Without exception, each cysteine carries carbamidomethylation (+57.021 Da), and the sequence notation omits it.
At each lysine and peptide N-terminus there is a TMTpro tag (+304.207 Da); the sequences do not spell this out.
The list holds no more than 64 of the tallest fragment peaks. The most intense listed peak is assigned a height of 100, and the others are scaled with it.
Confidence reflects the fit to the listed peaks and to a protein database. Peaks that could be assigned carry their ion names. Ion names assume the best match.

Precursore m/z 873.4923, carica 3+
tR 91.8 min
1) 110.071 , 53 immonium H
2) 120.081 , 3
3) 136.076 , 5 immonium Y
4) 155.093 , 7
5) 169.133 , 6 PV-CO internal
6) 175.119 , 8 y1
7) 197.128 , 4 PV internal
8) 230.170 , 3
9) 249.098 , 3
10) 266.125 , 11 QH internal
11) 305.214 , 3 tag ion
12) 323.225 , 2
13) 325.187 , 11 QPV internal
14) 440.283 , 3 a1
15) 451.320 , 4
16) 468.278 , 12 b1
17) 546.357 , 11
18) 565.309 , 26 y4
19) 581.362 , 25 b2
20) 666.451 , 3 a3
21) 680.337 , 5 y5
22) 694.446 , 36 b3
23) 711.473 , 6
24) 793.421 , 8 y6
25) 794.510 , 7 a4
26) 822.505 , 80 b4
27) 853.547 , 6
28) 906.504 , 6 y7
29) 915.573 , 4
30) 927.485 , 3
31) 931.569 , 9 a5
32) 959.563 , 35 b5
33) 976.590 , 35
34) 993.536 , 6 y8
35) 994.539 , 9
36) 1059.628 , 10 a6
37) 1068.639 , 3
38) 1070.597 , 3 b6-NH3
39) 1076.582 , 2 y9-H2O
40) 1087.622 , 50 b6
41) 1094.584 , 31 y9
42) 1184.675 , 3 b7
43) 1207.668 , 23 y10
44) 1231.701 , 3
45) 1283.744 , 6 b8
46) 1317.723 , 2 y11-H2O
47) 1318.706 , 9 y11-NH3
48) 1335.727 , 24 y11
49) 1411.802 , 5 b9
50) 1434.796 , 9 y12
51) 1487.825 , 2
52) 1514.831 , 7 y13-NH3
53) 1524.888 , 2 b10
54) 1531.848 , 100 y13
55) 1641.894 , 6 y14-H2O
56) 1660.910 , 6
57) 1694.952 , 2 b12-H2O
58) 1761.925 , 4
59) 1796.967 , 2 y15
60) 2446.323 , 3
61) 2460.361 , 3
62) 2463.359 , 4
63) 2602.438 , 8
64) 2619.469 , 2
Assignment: YLLQHQPVQLTSLLDQYVR (very strong)
Error: -0.1 ppm
Intensity explained: 83%
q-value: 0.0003
Order taken from the database: Q16-V18

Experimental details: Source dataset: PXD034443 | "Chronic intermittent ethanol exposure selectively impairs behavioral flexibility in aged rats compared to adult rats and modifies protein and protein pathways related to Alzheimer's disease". Species of origin: Rattus norvegicus. Sample conditions: material: hippocampus; time: young adult (8 weeks old at start); tmt mix: ethanol gavage and water gavage rats; fraction: 18. Digestion protease: trypsin. The peptides were measured on Q Exactive HF.